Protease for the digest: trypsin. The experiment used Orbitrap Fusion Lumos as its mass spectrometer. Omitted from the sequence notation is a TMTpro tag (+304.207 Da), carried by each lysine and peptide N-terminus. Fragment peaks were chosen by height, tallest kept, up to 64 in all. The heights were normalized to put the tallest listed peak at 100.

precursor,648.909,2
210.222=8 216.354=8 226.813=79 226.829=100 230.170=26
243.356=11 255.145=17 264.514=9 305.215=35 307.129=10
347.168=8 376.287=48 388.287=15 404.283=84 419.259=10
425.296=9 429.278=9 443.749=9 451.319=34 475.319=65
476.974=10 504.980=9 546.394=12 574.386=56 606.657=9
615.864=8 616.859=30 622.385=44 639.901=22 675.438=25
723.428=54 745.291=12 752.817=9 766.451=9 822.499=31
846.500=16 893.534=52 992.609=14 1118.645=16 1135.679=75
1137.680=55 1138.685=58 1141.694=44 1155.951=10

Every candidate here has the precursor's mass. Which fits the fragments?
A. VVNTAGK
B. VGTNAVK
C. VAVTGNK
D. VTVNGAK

C.

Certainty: high, 98%
Assigned peaks: {"intact tag": 305.215, "a1": 376.287, "b1": 404.283, "y1": 451.319, "b2": 475.319, "a3": 546.394, "b3": 574.386, "y3": 622.385, "p-H2O^2": 639.901, "b4": 675.438, "y4": 723.428, "y5": 822.499, "b6": 846.500, "y6": 893.534}